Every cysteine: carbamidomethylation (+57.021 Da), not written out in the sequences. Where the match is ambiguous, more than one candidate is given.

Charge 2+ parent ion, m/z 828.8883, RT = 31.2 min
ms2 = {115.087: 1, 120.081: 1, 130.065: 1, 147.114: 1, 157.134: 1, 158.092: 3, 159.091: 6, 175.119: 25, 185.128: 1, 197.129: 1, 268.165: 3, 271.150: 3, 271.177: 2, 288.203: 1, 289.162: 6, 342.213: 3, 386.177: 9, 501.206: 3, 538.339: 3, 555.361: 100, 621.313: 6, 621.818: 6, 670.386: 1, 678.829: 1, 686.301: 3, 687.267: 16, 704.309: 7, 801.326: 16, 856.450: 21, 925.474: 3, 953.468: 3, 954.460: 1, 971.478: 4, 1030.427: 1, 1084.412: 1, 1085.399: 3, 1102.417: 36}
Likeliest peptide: WNN[Deamidated]NRN[Deamidated]GEDPVAIR
Confidence: probable
Alternatives: n/a
PTMs: deamidation on N3 and deamidation on N6 | Mass error: -1.9 ppm | Intensity explained: 88% | Precursor neutral mass: 1655.762 Da
Labelled peaks: int(AI-CO) at 157.134 | y1-NH3 at 158.092 | W immonium at 159.091 | y1 at 175.119 | int(AI) at 185.128 | int(PV) at 197.129 | int(PVA) at 268.165 | int(NR) at 271.150 | y2-NH3 at 271.177 | y2 at 288.203 | y3-NH3 at 342.213 | int(N[Deamidated]NR) at 386.177 | int(N[Deamidated]NRN[Deamidated]) at 501.206 | y5-NH3 at 538.339 | y5 at 555.361 | y11^2+ at 621.313 | y11^2+ 13C at 621.818 | y6 at 670.386 | y12^2+ at 678.829 | b5 at 686.301 | b6 at 801.326 | y8 at 856.450 | y9-H2O at 953.468 | y9-NH3 at 954.460 | y9 at 971.478 | b9-H2O at 1084.412 | b9-NH3 at 1085.399 | b9 at 1102.417

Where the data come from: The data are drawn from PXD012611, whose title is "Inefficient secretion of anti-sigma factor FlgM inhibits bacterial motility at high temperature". The specimen is from Escherichia coli. The sample: run type: fraction series; material: cells; pool: peptides of all growth temperatures (37°C and 42°C); extract: high pH reversed-phase peptide fraction. Proteolytic enzyme: trypsin. The experiment used Q Exactive as its mass spectrometer.